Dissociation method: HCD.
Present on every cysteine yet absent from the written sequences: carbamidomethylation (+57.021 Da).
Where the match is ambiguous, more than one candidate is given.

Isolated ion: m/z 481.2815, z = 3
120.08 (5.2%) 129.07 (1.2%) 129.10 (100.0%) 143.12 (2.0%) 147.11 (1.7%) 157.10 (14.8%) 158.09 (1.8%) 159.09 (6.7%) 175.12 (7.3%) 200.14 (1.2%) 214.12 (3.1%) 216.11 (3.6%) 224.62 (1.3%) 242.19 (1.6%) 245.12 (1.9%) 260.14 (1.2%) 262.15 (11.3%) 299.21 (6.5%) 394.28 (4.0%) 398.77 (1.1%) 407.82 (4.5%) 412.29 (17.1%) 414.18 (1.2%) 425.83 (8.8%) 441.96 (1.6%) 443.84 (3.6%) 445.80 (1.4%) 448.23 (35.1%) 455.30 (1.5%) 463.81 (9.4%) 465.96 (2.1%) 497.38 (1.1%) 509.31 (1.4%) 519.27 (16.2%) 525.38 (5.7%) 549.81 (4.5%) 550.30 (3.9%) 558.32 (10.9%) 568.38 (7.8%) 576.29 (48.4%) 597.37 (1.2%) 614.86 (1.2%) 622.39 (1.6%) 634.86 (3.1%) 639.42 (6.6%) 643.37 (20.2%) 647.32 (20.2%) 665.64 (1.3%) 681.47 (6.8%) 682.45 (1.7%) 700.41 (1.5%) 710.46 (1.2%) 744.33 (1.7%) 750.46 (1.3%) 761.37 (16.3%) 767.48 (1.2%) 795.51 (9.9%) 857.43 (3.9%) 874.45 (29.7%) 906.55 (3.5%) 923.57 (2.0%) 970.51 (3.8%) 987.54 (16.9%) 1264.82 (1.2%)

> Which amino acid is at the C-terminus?
R, arginine.

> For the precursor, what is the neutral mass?
1440.823 Da [(m/z − 1.00728) × 3].

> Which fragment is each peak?
175.12 y1 +R, 262.15 y2 +S, 448.23 y3 +W, 224.62 y3 2+, 519.27 y4 +A, 260.14 y4 2+, 576.29 y5 +G, 647.32 y6 +A, 761.37 y7 +N, 874.45 y8 +L, 987.54 y9 +I, 558.32 y10 2+ +K, 614.86 y11 2+ +I, 214.12 b2 +VN, 455.30 b4 +IK, 568.38 b5 +I, 681.47 b6 +L, 795.51 b7 +N, 923.57 b9 +AG, 158.09 y1-NH3, 245.12 y2-NH3, 216.11 y3-NH3 2+, 744.33 y7-NH3, 857.43 y8-NH3, 970.51 y9-NH3, 549.81 y10-NH3 2+, 906.55 b9-NH3, 299.21 a3, 129.07 AG internal, 242.19 IK internal, 159.09 immonium W

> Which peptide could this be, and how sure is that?
VNIKILNAGAWSR
Confidence: confident, 99%

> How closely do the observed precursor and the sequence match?
Expected m/z 481.2807; deviation +1.8 ppm.